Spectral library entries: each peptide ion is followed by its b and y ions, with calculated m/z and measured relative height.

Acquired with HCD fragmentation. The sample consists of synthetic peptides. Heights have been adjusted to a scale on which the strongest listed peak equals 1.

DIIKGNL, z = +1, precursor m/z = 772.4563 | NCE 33
132.1019 <0.01> [y(1)]
229.1183 <0.76> [b(2)]
246.1448 <0.03> [y(2)]
303.1663 <0.02> [y(3)]
342.2024 <0.19> [b(3)]
431.2613 <1.00> [y(4)]
470.2973 <0.04> [b(4)]
527.3188 <0.27> [b(5)]
544.3453 <0.25> [y(5)]
641.3617 <0.13> [b(6)]

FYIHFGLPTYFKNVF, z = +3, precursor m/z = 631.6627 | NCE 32
166.0863 <0.76> [y(1)]
265.1547 <0.09> [y(2)]
311.1390 <0.28> [b(2)]
379.1976 <0.08> [y(3)]
383.1896 <0.04> [b(6)^2]
424.2231 <0.03> [b(3)]
488.2580 <0.07> [b(8)^2]
507.2926 <0.27> [y(4)]
508.2660 <0.34> [y(8)^2]
561.2820 <0.35> [b(4)]
654.3610 <0.37> [y(5)]
708.3504 <0.23> [b(5)]
735.3824 <0.09> [y(12)^2]
765.3719 <0.70> [b(6)]
814.9166 <0.10> [b(13)^2]
817.4243 <0.27> [y(6)]
878.4559 <1.00> [b(7)]
918.4720 <0.17> [y(7)]
1015.5247 <0.10> [y(8)]
1076.5564 <0.09> [b(9)]
1239.6198 <0.08> [b(10)]
1386.6881 <0.05> [b(11)]

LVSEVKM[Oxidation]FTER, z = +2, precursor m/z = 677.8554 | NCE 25
175.1190 <0.11> [y(1)]
213.1598 <0.21> [b(2)]
300.1918 <0.02> [b(3)]
405.2092 <0.02> [y(3)]
414.2076 <0.02> [y(6)^2]
429.2344 <0.14> [b(4)]
463.7419 <0.07> [y(7)^2]
528.3028 <0.08> [b(5)]
552.2776 <0.07> [y(4)]
571.7792 <1.00> [y(9)^2]
621.3134 <0.21> [y(10)^2]
699.3130 <0.19> [y(5)]
827.4080 <0.25> [y(6)]
926.4764 <0.16> [y(7)]
1051.5492 <0.01> [b(9)]
1055.5190 <0.06> [y(8)]
1142.5510 <0.38> [y(9)]
1180.5918 <0.02> [b(10)]

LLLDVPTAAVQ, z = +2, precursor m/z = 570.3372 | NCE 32
147.0764 <1.00> [y(1)]
227.1754 <0.24> [b(2)]
246.1448 <0.26> [y(2)]
317.1819 <0.02> [y(3)]
340.2595 <0.02> [b(3)]
455.2864 <0.12> [b(4)]
554.3548 <0.09> [b(5)]
586.3195 <0.27> [y(6)]
823.4924 <0.08> [b(8)]
894.5295 <0.16> [b(9)]

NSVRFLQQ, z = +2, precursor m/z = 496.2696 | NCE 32
147.0764 <1.00> [y(1)]
202.0822 <0.16> [b(2)]
275.1350 <0.07> [y(2)]
301.1506 <0.07> [b(3)]
302.6637 <0.03> [b(5)^2]
457.2518 <0.26> [b(4)]
604.3202 <0.23> [b(5)]
691.3886 <0.29> [y(5)]
717.4042 <0.61> [b(6)]
790.4570 <0.40> [y(6)]
845.4628 <0.76> [b(7)]
877.4890 <0.16> [y(7)]

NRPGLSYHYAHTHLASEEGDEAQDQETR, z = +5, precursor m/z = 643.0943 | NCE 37
175.1190 <0.27> [y(1)]
267.1375 <0.01> [y(4)^2]
271.1513 <0.15> [b(2)]
276.1666 <0.56> [y(2)]
387.1930 <0.06> [b(10)^3]
388.6803 <0.01> [y(6)^2]
405.2092 <0.25> [y(3)]
425.2256 <0.02> [b(4)]
463.2356 <0.34> [b(8)^2]
512.2481 <0.26> [b(13)^3]
533.2678 <0.65> [y(4)]
538.3096 <0.03> [b(5)]
544.7672 <0.18> [b(9)^2]
549.9428 <0.21> [b(14)^3]
573.6218 <0.24> [b(15)^3]
580.2858 <0.16> [b(10)^2]
602.6325 <0.09> [b(16)^3]
625.3416 <0.13> [b(6)]
645.6467 <0.18> [b(17)^3]
648.2947 <1.00> [y(5)]
648.8152 <0.17> [b(11)^2]
688.6609 <0.13> [b(18)^3]
699.3391 <0.16> [b(12)^2]
707.6681 <0.11> [b(19)^3]
746.0104 <0.29> [b(20)^3]
767.8685 <0.37> [b(13)^2]
776.3533 <0.57> [y(6)]
788.4050 <0.38> [b(7)]
789.0246 <0.04> [b(21)^3]
824.4106 <0.22> [b(14)^2]
839.3635 <0.04> [y(15)^2]
847.3904 <0.22> [y(7)]
859.9291 <0.20> [b(15)^2]
903.4451 <0.03> [b(16)^2]
925.4639 <0.13> [b(8)]
967.9664 <0.07> [b(17)^2]
976.4330 <0.04> [y(8)]
1032.4878 <0.03> [b(18)^2]
1060.9985 <0.02> [b(19)^2]
1088.5272 <0.05> [b(9)]
1118.5120 <0.12> [b(20)^2]
1148.4814 <0.05> [y(10)]
1159.5643 <0.10> [b(10)]
1296.6232 <0.05> [b(11)]
1397.6709 <0.03> [b(12)]

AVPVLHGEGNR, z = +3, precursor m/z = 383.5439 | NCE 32
171.1128 <0.19> [b(2)]
175.1190 <0.10> [y(1)]
289.1619 <0.01> [y(2)]
335.1568 <1.00> [y(6)^2]
346.1833 <0.24> [y(3)]
391.6988 <0.26> [y(7)^2]
441.2330 <0.16> [y(8)^2]
475.2259 <0.11> [y(4)]
489.7594 <0.12> [y(9)^2]
532.2474 <0.98> [y(5)]
669.3063 <0.58> [y(6)]
782.3904 <0.35> [y(7)]
881.4588 <0.06> [y(8)]

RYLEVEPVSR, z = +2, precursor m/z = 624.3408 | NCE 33
175.1190 <0.49> [y(1)]
262.1510 <0.06> [y(2)]
320.1717 <0.03> [b(2)]
331.1870 <0.02> [b(5)^2]
395.7083 <0.06> [b(6)^2]
433.2558 <0.04> [b(3)]
444.2347 <0.03> [b(7)^2]
458.2722 <0.81> [y(4)]
562.2984 <0.24> [b(4)]
587.3148 <0.08> [y(5)]
661.3668 <0.19> [b(5)]
686.3832 <0.28> [y(6)]
790.4094 <1.00> [b(6)]
815.4258 <0.16> [y(7)]
887.4622 <0.02> [b(7)]
928.5098 <0.24> [y(8)]
986.5306 <0.17> [b(8)]
1073.5626 <0.13> [b(9)]
1091.5731 <0.32> [y(9)]

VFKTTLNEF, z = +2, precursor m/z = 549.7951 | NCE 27
166.0863 <0.96> [y(1)]
247.1441 <0.38> [b(2)]
295.1288 <0.13> [y(2)]
375.2391 <0.06> [b(3)]
402.7343 <0.09> [b(7)^2]
409.1718 <0.14> [y(3)]
467.2556 <0.18> [b(8)^2]
476.2867 <0.10> [b(4)]
500.2609 <0.02> [y(8)^2]
522.2559 <0.04> [y(4)]
577.3344 <0.08> [b(5)]
623.3035 <0.03> [y(5)]
690.4185 <0.29> [b(6)]
724.3512 <0.05> [y(6)]
804.4614 <0.31> [b(7)]
852.4462 <1.00> [y(7)]
933.5040 <0.35> [b(8)]
999.5146 <0.50> [y(8)]

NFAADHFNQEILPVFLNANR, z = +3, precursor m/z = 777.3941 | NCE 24
262.1186 <0.05> [b(2)]
289.1619 <0.01> [y(2)]
333.1557 <0.02> [b(3)]
360.1990 <0.01> [y(3)]
465.7614 <0.50> [y(8)^2]
474.2419 <0.08> [y(4)]
522.3035 <0.12> [y(9)^2]
523.2280 <0.05> [b(9)^2]
587.3260 <0.07> [y(5)]
587.7493 <0.51> [b(10)^2]
644.2913 <0.24> [b(11)^2]
700.8333 <0.05> [b(12)^2]
734.3944 <0.18> [y(6)]
749.3597 <0.02> [b(13)^2]
803.3471 <0.01> [b(7)]
833.4628 <0.05> [y(7)]
917.3900 <0.02> [b(8)]
930.5156 <1.00> [y(8)]
1035.0317 <0.04> [y(18)^2]
1043.5996 <0.12> [y(9)]
1045.4486 <0.02> [b(9)]
1156.6837 <0.02> [y(10)]
1174.4912 <0.21> [b(10)]
1287.5753 <0.18> [b(11)]
1400.6593 <0.18> [b(12)]

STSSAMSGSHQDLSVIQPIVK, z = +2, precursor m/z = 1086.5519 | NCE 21
246.1812 <0.11> [y(2)]
456.3181 <1.00> [y(4)]
565.2286 <0.09> [b(6)]
584.3766 <0.41> [y(5)]
697.4607 <0.15> [y(6)]
804.4412 <0.09> [y(15)^2]
858.8965 <0.17> [b(17)^2]
869.9614 <0.10> [y(16)^2]
933.3730 <0.15> [b(10)]
948.9960 <0.10> [y(18)^2]
992.5120 <0.10> [y(19)^2]
996.6452 <0.13> [y(9)]
1013.4991 <0.33> [b(20)^2]
1061.4316 <0.13> [b(11)]
1111.6721 <0.10> [y(10)]
1176.4586 <0.15> [b(12)]
1239.7307 <0.11> [y(11)]
1289.5426 <0.14> [b(13)]
1376.7897 <0.14> [y(12)]
1475.6431 <0.09> [b(15)]
1520.8431 <0.13> [y(14)]
1588.7272 <0.36> [b(16)]
1607.8751 <0.12> [y(15)]
1716.7858 <0.61> [b(17)]

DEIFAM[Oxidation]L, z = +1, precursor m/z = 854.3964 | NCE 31
245.0768 <1.00> [b(2)]
279.1373 <0.86> [y(2)]
350.1744 <0.43> [y(3)]
358.1609 <0.97> [b(3)]
497.2428 <0.20> [y(4)]
505.2293 <0.26> [b(4)]
576.2664 <0.18> [b(5)]
610.3269 <0.05> [y(5)]
723.3018 <0.03> [b(6)]

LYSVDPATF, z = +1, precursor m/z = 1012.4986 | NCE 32
166.0863 <0.07> [y(1)]
267.1339 <0.55> [y(2)]
277.1547 <0.42> [b(2)]
338.1711 <0.09> [y(3)]
364.1867 <0.29> [b(3)]
435.2238 <1.00> [y(4)]
550.2507 <0.16> [y(5)]
578.2820 <0.17> [b(5)]
675.3348 <0.02> [b(6)]
746.3719 <0.06> [b(7)]
847.4196 <0.06> [b(8)]